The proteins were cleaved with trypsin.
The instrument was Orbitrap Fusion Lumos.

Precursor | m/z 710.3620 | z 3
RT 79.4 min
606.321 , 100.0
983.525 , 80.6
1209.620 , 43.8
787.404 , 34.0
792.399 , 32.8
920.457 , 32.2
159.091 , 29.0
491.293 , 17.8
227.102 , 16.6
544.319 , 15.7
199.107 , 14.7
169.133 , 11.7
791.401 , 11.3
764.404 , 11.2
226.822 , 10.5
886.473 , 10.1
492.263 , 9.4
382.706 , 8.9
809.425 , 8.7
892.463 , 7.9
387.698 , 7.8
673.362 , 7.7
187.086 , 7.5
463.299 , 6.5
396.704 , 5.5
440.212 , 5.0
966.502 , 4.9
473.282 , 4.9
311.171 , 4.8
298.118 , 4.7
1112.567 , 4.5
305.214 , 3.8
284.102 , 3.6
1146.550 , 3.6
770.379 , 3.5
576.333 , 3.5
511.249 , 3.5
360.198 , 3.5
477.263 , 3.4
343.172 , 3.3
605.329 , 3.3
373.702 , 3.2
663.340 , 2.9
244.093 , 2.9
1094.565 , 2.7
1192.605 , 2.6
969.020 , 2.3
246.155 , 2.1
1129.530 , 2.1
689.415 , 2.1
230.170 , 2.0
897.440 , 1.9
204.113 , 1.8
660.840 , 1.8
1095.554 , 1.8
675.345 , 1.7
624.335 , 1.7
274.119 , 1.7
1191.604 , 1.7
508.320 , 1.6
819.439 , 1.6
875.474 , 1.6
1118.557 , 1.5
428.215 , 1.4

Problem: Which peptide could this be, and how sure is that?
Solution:
1. (tmtpro)-WDWQPEPVNEALNAR: very strong

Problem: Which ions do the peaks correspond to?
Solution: 159.091 immonium W; 199.107 int PE-CO; 227.102 int PE; 244.093 int NE; 246.155 y2; 305.214 tag ion; 311.171 int PVN; 343.172 y3-NH3; 360.198 y3; 428.215 int NEAL; 440.212 int EPVN; 463.299 a1; 473.282 y4; 491.293 b1; 492.263 y9 2+; 511.249 int PVNEA; 544.319 y5; 606.321 b2; 624.335 int PVNEAL; 673.362 y6; 764.404 a3; 770.379 y7-NH3; 787.404 y7; 792.399 b3; 886.473 y8; 892.463 a4; 920.457 b4; 966.502 y9-NH3; 983.525 y9; 1094.565 y10-H2O; 1112.567 y10; 1118.557 a6; 1129.530 b6-NH3; 1146.550 b6; 1191.604 y11-H2O; 1209.620 y11

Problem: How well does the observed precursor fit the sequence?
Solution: Since the calculated m/z is 710.3627, the error works out to -1.0 ppm.